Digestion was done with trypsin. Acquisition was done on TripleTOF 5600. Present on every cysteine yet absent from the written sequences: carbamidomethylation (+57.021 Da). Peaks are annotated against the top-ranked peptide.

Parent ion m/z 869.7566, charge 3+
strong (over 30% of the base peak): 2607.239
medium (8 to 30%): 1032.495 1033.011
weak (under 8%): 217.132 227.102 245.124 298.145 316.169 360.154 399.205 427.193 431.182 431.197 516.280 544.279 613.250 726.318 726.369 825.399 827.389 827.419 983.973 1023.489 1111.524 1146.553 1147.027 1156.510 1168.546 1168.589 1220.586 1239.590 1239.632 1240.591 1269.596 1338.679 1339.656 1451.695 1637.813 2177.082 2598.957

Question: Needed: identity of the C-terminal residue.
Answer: Lysine (K).

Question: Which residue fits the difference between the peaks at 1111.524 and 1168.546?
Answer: Taking the difference yields 57.022, in agreement with glycine (G), residue mass 57.021.

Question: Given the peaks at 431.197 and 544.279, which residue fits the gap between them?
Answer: Difference 113.082, in line with leucine or isoleucine (L/I) (residue mass 113.084).

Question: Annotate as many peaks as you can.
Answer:
y6+	726.369
y7+	827.419
y9+	1111.524
y10+	1168.546
y11+	1239.590
y12+	1338.679
y13+	1451.695
y15+	1637.813
y18++	983.973
y19++	1032.495
y20+	2177.082
y21++	1146.553
b3+	316.169
b4+	431.197
b5+	544.279
b11+	1156.510
b12+	1269.596
y19-H2O++	1023.489
b3-H2O+	298.145
a5+	516.280
precursor+	2607.239
internal PFD	360.154
internal PEAEGE	613.250
y19++ isotope	1033.011

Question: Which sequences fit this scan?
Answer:
1. APFDLPEAEGELVAGFHTEYSSLK (0.99)

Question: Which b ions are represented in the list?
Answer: b3, b4, b5, b11 and b12.